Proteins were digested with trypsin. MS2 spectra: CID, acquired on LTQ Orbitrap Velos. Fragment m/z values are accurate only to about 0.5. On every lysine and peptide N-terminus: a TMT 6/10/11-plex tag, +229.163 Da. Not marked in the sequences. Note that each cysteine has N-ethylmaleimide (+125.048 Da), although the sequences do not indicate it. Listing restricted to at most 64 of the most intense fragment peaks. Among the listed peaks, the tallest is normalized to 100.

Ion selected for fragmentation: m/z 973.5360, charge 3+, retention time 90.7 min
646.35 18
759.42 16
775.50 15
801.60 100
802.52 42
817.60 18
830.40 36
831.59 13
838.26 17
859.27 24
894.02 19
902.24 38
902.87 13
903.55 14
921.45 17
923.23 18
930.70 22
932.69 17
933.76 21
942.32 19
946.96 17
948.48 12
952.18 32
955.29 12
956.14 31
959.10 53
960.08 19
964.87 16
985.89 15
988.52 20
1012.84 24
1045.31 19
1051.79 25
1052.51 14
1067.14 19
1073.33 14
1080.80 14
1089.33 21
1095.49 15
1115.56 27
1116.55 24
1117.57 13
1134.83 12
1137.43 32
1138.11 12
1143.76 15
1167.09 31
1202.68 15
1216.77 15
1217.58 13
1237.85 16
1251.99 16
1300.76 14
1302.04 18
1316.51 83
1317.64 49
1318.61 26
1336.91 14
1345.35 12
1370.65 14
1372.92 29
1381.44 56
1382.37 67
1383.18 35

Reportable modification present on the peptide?
No, none.

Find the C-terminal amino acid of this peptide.
Arginine (R).

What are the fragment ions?
y7+ (817.60); y12++ (801.60); y13++ (859.27); y15++ (959.10); y17++ (1045.31); y18++ (1080.80); y19++ (1137.43); y22++ (1302.04); b4+ (646.35); b5+ (759.42); b6+ (830.40); b9+ (1115.56); b10+ (1202.68); b12++ (838.26); b13++ (902.24); b14++ (930.70); b16++ (1051.79); b18++ (1167.09); b21++ (1316.51); b22++ (1372.92); b6+ iso1 (831.59)

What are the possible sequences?
SEAELATALSDKQGLETEVAELR
Est. probability: 99%

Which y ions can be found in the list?
y7, y12, y13, y15, y17, y18, y19 and y22.

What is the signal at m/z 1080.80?
The peak at m/z 1080.80 comes from y18++, that is, the last 18 residues (ATALSDKQGLETEVAELR), charge 2+.